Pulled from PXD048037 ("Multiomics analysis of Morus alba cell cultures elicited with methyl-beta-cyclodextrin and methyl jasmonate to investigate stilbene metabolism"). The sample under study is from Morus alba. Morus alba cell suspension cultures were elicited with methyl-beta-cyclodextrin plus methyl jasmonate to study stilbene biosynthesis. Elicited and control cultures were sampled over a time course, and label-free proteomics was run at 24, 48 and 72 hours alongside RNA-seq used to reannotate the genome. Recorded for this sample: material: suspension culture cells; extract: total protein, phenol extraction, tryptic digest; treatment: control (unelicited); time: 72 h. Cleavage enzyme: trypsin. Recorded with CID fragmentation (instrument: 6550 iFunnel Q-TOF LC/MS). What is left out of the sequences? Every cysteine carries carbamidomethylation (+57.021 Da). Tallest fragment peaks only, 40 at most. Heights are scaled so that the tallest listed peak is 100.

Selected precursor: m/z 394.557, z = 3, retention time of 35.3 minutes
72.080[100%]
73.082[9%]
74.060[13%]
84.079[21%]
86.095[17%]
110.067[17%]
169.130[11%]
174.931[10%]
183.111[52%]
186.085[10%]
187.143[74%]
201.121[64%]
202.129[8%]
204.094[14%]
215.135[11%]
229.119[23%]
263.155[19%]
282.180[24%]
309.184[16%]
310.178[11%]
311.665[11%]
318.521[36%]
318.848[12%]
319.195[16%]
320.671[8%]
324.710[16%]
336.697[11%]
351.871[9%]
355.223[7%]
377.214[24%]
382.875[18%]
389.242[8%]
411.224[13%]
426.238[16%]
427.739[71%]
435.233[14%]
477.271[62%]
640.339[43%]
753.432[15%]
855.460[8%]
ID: EVVTIDVHAAK
Posterior probability: 99%
Chemical formula: C52H88N14O17; Calculated monoisotopic mass: 1180.6452 Da; Matched intensity: 55%; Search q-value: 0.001
Peak identities:
* 72.080 = Imm-V
* 427.739 = y8 2+
* 201.121 = a2
* 477.271 = y9 2+
* 640.339 = y6
* 377.214 = y7 2+
* 229.119 = b2
* 263.155 = y5 2+
* 86.095 = Imm-L/I
* 426.238 = y4
* 753.432 = y7
* 411.224 = b4-H2O
* 74.060 = y1 2+
* 311.665 = y6-H2O 2+
* 310.178 = b3-H2O
* 73.082 = Imm-V isotope
* 320.671 = y6 2+